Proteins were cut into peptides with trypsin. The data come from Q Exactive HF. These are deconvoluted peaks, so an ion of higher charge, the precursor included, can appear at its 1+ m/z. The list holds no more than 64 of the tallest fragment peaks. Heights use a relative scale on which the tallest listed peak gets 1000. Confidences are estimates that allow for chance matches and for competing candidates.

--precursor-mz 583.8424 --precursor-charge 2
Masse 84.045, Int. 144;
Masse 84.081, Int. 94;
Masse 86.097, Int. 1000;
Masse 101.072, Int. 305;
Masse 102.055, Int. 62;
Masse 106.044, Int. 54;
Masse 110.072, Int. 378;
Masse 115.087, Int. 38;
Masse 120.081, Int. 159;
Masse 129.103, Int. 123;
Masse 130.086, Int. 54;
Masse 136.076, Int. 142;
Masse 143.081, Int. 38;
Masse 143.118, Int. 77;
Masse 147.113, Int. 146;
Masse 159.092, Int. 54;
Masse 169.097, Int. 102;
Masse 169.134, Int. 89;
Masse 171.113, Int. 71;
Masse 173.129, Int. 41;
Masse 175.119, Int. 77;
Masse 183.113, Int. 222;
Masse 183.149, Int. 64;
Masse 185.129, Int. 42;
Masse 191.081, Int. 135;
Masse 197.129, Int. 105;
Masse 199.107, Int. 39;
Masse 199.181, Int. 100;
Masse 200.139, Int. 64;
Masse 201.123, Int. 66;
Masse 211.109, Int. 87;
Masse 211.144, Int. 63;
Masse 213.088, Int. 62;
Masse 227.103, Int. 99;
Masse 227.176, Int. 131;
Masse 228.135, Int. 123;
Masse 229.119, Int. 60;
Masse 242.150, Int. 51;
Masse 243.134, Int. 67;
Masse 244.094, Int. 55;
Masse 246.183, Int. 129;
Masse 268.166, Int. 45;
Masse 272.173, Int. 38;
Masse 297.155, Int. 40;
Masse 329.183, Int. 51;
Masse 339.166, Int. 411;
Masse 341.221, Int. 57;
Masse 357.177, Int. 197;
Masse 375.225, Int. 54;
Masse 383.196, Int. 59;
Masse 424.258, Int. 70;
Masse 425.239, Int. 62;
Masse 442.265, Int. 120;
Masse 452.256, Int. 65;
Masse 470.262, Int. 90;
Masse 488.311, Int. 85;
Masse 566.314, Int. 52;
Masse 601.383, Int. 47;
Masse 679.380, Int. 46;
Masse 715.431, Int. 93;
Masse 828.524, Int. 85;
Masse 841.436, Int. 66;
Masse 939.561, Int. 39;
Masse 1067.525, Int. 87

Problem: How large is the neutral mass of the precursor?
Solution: Computed: 1165.670 Da. Method: (m/z − 1.00728) × 2.

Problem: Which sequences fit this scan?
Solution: (pyro)-QVQLNILEVK, 99%

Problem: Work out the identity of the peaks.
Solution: y1 = 147.113, y2 = 246.183, y3 = 375.225, y4 = 488.311, y6 = 715.431, y7 = 828.524, b2 = 211.109, b3 = 339.166, b4 = 452.256, b6 = 679.380, y1-H2O = 129.103, y1-NH3 = 130.086, y8-NH3 = 939.561, a1 = 84.045, a2 = 183.113, a4 = 424.258, int. VQL = 341.221, int. NILE = 470.262, imm K-NH3 = 84.081, imm L/I = 86.097, imm Q = 101.072, imm E = 102.055

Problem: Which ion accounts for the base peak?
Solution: At m/z 86.097 the ion is imm L/I, which denotes the immonium ion of leucine or isoleucine.